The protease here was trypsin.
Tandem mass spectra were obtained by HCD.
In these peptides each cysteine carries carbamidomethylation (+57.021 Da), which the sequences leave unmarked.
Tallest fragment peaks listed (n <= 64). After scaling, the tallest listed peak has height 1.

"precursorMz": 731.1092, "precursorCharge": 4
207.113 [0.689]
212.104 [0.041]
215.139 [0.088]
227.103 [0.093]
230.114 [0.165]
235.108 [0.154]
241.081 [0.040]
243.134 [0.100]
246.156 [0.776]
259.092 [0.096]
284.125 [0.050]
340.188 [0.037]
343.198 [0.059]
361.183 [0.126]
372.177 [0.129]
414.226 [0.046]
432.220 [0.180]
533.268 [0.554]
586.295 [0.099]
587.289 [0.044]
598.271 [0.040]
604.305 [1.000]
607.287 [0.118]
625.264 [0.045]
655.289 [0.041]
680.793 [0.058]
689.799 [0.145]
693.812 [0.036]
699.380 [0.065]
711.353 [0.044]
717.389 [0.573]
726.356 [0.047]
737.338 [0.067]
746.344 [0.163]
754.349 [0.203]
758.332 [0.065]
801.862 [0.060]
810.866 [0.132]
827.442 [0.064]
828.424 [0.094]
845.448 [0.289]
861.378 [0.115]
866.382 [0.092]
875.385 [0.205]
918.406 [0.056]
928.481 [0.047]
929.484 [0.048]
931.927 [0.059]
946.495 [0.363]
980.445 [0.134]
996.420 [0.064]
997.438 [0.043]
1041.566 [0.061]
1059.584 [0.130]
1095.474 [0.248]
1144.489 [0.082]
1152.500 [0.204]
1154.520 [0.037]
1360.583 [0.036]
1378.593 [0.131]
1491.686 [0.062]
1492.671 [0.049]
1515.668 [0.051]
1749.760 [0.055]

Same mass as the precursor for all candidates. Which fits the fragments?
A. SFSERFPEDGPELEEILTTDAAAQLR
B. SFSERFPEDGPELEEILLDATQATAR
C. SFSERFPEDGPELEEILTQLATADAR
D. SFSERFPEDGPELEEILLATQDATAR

Option C, SFSERFPEDGPELEEILTQLATADAR.

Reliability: 0.99
Ion assignments:
ion	m/z
y2	246.156
y3	361.183
y4	432.220
y5	533.268
y6	604.305
y7	717.389
y8	845.448
y9	946.495
y10	1059.584
b2	235.108
b5	607.287
b6	754.349
b8	980.445
b9	1095.474
b10	1152.500
b12	1378.593
b12++	689.799
b13	1491.686
b13++	746.344
b14++	810.866
b15	1749.760
b15++	875.385
b16++	931.927
y6-H2O	586.295
y7-H2O	699.380
y8-H2O	827.442
y8-NH3	828.424
y8-H2O++	414.226
y9-H2O	928.481
y10-H2O	1041.566
b12-H2O	1360.583
b12-H2O++	680.793
b14-H2O++	801.862
b15-H2O++	866.382
a2	207.113
a6	726.356
internal TQ-H2O	212.104
internal LT	215.139
internal PE	227.103
internal TQ	230.114
internal EE-H2O	241.081
internal EL	243.134
internal EE	259.092
internal GPE	284.125
internal PEL	340.188
internal LTQ	343.198
internal ELE	372.177
internal PELEE	598.271
internal PELEEI	711.353
y9-H2O isotope	929.484